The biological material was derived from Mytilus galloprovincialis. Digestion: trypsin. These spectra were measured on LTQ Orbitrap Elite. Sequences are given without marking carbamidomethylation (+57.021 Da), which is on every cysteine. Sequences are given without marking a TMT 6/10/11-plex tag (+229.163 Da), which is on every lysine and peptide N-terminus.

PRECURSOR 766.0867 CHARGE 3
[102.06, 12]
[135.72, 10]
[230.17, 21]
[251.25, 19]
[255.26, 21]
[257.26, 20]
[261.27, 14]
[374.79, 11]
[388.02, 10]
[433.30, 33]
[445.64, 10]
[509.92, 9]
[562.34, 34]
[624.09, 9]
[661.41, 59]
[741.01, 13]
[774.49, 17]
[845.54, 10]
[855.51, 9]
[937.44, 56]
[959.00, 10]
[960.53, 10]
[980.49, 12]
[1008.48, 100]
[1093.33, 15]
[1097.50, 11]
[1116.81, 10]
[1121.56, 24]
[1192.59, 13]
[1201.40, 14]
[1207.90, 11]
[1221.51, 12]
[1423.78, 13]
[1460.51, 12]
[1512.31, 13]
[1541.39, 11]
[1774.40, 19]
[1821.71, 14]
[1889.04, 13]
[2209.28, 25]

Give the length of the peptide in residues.
It contains 18 residues.

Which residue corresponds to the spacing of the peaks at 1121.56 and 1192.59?
The observed gap, 71.03, agrees with the residue mass of alanine (A), 71.04.

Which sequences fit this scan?
  FNDTTEALASATALVEGK [very high]

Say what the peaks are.
102.06	E immonium
230.17	whole tag
433.30	y2
562.34	y3
661.41	y4
774.49	y5
845.54	y6
937.44	b6
980.49	a7
1008.48	b7
1121.56	b8
1192.59	b9

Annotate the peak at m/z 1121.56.
Ion: b8. m/z: 1121.56. Corresponds to the first 8 residues (FNDTTEAL), charge 1+.

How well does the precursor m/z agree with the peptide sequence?
Taking 766.0861 as the calculated m/z, the error equals +0.8 ppm.